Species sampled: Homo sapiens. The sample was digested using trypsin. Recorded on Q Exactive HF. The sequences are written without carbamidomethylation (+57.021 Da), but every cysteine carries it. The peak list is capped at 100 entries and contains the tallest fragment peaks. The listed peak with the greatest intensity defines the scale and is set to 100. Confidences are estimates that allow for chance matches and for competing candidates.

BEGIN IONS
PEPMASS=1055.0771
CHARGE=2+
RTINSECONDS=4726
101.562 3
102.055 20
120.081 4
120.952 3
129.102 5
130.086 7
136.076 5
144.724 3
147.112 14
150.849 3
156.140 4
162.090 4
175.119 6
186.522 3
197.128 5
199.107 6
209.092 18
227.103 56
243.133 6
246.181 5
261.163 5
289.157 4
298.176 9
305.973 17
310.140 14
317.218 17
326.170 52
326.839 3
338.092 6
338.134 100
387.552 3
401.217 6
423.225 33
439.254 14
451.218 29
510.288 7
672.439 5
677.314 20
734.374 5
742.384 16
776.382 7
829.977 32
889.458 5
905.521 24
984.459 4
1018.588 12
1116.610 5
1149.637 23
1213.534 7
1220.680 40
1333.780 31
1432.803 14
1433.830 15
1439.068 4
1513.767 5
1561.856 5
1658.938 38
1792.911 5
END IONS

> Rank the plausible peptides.
[-17.0265]-QPELPEVIAMLGFRLDAVK (firm)

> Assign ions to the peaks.
y1 +K 147.112, y2 +V 246.181, y3 +A 317.218, y8 905.521, y9 +L 1018.588, y10 +M 1149.637, y11 +A 1220.680, y12 +I 1333.780, y14 +EV 1561.856, y15 +P 1658.938, y15++ 829.977, b2 +[-17.0265]-QP 209.092, b3 +E 338.134, b4 +L 451.218, b6 +PE 677.314, b7 +V 776.382, b8 +I 889.458, b16 1792.911, y1-H2O 129.102, y1-NH3 130.086, a3 310.140, a4 423.225, int PE-CO 199.107, int PE 227.103, int EL 243.133, int PEV 326.170, int LPEV 439.254, int PEVIA 510.288, immonium E 102.055, immonium F 120.081

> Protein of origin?
Catenin delta-1 (CTNND1, O60716), residues 365 to 383.